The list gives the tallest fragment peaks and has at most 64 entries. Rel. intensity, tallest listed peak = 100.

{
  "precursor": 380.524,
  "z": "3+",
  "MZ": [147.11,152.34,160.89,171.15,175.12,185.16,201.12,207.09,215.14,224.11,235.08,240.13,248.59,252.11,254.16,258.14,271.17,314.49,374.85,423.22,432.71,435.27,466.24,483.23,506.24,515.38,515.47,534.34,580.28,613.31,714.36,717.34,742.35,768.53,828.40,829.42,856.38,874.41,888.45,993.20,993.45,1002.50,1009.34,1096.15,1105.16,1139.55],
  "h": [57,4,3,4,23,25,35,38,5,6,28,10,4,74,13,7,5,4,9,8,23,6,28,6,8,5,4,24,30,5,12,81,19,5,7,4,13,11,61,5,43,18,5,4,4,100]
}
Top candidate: HNPRPDFEK
Confidence: 0.98
Modifications: none
Elemental formula: C50H74N16O15
Matched intensity: 65%
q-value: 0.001
Organism: Caenorhabditis elegans
Order not shown by the fragments: P3-D6
Ions assigned: 147.11: y1, 224.11: a2, 235.08: b2-NH3, 252.11: b2, 254.16: internal PR, 258.14: y2-H2O, 374.85: prec-NH3^3, 423.22: y3, 432.71: b7^2, 466.24: internal PRPD, 613.31: internal PRPDF, 717.34: b6, 742.35: internal PRPDFE, 888.45: y7, 993.45: b8, 1002.50: y8, 1139.55: prec

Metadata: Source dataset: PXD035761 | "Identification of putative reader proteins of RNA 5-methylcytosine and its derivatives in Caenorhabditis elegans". This sample is of Caenorhabditis elegans origin. The digesting enzyme was trypsin. The instrument in this experiment was Q Exactive. Where isotope peaks gave a fragment's charge, it was converted to its singly charged m/z.